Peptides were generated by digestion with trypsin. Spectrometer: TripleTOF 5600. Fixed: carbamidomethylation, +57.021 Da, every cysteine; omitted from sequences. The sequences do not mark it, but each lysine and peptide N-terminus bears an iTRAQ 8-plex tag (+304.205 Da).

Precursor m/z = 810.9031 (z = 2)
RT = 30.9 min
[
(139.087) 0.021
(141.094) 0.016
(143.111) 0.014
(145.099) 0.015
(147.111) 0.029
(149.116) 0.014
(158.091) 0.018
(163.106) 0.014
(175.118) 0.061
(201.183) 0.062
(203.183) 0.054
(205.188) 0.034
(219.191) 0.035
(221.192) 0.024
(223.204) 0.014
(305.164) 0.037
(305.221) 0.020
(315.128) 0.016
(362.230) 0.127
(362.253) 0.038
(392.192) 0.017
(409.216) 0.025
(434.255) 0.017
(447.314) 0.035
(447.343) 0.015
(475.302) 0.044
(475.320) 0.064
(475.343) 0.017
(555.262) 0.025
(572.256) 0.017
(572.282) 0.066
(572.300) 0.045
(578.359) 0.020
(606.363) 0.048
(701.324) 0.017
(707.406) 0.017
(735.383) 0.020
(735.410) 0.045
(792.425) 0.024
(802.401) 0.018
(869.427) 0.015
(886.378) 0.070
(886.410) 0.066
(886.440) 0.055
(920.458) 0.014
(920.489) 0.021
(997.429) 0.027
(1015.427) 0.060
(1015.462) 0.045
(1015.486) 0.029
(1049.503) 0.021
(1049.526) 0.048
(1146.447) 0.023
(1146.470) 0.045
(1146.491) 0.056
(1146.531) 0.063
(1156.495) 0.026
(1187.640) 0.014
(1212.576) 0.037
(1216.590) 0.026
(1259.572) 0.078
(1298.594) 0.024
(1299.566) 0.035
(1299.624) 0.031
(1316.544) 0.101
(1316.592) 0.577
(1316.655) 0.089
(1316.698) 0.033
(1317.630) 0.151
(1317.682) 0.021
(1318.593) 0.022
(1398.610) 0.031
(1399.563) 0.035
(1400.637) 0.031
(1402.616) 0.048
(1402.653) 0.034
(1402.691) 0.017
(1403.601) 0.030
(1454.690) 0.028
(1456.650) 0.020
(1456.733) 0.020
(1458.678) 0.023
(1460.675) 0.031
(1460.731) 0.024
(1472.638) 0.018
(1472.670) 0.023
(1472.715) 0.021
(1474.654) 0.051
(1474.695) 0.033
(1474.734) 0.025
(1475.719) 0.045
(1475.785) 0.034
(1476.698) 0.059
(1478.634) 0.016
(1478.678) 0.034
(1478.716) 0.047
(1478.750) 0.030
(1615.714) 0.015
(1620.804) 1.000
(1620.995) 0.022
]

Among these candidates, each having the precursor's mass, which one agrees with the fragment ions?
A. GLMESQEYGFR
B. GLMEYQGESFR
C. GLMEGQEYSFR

C fits best. Counting the matched b and y ions gives 10 for A, 12 for B and 17 for C.

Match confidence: 99%
Peak identities: 158.091 y1-NH3 | 175.118 y1 | 305.164 y2-NH3 | 315.128 EGQ internal | 362.230 b1 | 392.192 y3-NH3 | 409.216 y3 | 475.320 b2 | 555.262 y4-NH3 | 572.282 y4 | 578.359 a3 | 606.363 b3 | 701.324 y5 | 707.406 a4 | 735.410 b4 | 792.425 b5 | 802.401 precursor-NH3^2 | 886.410 y7 | 920.489 b6 | 997.429 y8-H2O | 1015.462 y8 | 1049.526 b7 | 1146.491 y9 | 1212.576 b8 | 1259.572 y10 | 1299.624 b9 | 1620.804 precursor